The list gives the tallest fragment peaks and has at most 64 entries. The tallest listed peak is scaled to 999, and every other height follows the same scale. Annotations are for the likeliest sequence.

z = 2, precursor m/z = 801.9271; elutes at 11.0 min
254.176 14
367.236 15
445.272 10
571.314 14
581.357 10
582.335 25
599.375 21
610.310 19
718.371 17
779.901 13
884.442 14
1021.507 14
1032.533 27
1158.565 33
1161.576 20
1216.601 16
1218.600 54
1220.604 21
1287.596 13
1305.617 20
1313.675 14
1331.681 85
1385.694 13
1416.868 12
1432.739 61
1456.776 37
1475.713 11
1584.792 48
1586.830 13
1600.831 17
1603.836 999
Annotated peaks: y5 = 445.27; y6 +H = 582.34; y10 = 1032.53; y11 +E = 1161.58; y12 +G = 1218.60; y13 +I = 1331.68; y14 +T = 1432.74; b5 = 571.31; b8 +GQQ = 884.44; b9 +H = 1021.51; b10 +H = 1158.57; b13 +LGG = 1385.69; y13-H2O = 1313.68; b3-H2O = 367.24
Putative peptide: [+57.0215]-LTIGEGQQHHLGGAK
Chance of being right: 85%
Close rivals: none
Modified residues: carbamidomethylation on the N-terminus
Molecular formula: C68H111N23O22
Calculated mass: 1601.8274 Da
Error: +7.6 ppm
Share of listed intensity explained: 23%
Cleavages seen: 9 of 14
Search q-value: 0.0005
Protein's organism: Homo sapiens
Measured neutral mass: 1601.840 Da
Residues whose order the peaks leave open: G6-Q8, L11-G13, A14-K15

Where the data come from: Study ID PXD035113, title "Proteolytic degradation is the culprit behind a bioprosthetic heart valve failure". Origin (species): Homo sapiens. Proteolysis: trypsin. MS used: maXis.